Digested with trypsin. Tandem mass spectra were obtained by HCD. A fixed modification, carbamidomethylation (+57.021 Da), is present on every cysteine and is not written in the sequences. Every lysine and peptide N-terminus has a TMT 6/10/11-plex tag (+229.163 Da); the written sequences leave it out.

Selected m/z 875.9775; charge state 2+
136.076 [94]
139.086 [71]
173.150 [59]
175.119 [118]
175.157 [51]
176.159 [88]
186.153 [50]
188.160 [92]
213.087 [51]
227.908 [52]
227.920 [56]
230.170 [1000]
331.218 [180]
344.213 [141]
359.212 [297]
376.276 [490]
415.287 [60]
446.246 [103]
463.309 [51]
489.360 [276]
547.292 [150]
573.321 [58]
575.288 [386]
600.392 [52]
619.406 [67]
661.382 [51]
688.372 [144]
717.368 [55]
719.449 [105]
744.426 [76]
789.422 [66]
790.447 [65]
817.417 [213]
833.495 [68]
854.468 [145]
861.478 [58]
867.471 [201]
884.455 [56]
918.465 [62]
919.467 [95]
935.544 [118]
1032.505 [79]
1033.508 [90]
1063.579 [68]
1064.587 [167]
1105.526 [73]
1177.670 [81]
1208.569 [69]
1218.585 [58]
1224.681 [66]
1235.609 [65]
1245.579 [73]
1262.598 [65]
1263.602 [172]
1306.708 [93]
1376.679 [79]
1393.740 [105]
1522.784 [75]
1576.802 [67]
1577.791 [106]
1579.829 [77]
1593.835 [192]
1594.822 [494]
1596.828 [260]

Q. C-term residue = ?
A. K, that is, lysine.

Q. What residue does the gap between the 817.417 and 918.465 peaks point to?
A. The residue mass of threonine (T) is 101.048, which matches the gap of 101.048.

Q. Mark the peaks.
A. y1 +K 376.276, y2 +L 489.360, y4 +TE 719.449, y5 +N 833.495, y7 +ET 1063.579, b1 +E 359.212, b2 +S 446.246, b3 +E 575.288, b4 +I 688.372, b5 +E 817.417, b6 +T 918.465, b7 +N 1032.505, b9 +TE 1262.598, y3-H2O 600.392, b9-NH3 1245.579, a1 331.218, a3 547.292, a5 789.422, precursor-NH3++ 867.471, whole tag 230.170, b7 13C 1033.508

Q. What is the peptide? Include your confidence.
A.
#1 ESEIETNTELK 99%

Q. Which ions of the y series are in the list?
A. y1, y2, y4, y5 and y7.

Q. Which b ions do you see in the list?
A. b1, b2, b3, b4, b5, b6, b7 and b9.

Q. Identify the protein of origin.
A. Zinc finger protein 318 (ZNF318, Q5VUA4), residues 1772 to 1782.

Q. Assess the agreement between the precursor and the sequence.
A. Calculation gives m/z 875.9774, hence an error of +0.1 ppm.